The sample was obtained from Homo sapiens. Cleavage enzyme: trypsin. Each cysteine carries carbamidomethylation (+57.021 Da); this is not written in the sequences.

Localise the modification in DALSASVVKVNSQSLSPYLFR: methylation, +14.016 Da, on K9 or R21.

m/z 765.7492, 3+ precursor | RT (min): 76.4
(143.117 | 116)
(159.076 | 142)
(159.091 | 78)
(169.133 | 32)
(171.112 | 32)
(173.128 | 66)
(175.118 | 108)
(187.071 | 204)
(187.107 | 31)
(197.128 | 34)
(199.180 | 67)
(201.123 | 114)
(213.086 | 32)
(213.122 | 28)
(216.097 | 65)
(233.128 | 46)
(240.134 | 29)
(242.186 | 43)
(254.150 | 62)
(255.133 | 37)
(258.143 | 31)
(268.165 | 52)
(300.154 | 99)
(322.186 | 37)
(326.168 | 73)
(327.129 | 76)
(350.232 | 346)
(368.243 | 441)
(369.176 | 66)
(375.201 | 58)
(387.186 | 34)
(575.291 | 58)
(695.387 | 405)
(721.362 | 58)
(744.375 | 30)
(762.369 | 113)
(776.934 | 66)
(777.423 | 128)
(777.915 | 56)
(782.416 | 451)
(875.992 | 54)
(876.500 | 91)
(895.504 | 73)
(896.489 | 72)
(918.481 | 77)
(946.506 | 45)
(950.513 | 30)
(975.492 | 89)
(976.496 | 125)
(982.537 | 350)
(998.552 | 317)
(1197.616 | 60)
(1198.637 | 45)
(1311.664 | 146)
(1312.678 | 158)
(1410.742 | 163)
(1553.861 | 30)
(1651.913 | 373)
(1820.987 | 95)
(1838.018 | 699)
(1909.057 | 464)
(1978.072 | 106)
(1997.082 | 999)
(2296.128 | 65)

Placement on K9 fits y5 at 695.387, y6 at 782.416 and y8 at 982.537; placement on R21 does not. Result: site K9, DALSASVVK[+14.0157]VNSQSLSPYLFR.

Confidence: 0.90
Ion assignments: 159.076 = a2, 173.128 = internal-LS-CO, 175.118 = y1, 187.071 = b2, 187.107 = internal-SV, 201.123 = internal-LS, 216.097 = internal-SQ, 240.134 = internal-ASV-H2O, 242.186 = internal-VK[+14.0157], 258.143 = internal-ASV, 300.154 = b3, 322.186 = y2, 369.176 = b4-H2O, 387.186 = b4, 695.387 = y5, 776.934 = y13++, 782.416 = y6, 875.992 = y15++, 876.500 = y15++ isotope, 895.504 = y7, 946.506 = y17-NH3++, 982.537 = y8, 998.552 = y18++, 1197.616 = y10, 1311.664 = y11, 1312.678 = y11 isotope, 1410.742 = y12, 1651.913 = y14, 1820.987 = y16-NH3, 1838.018 = y16, 1909.057 = y17, 1978.072 = y18-H2O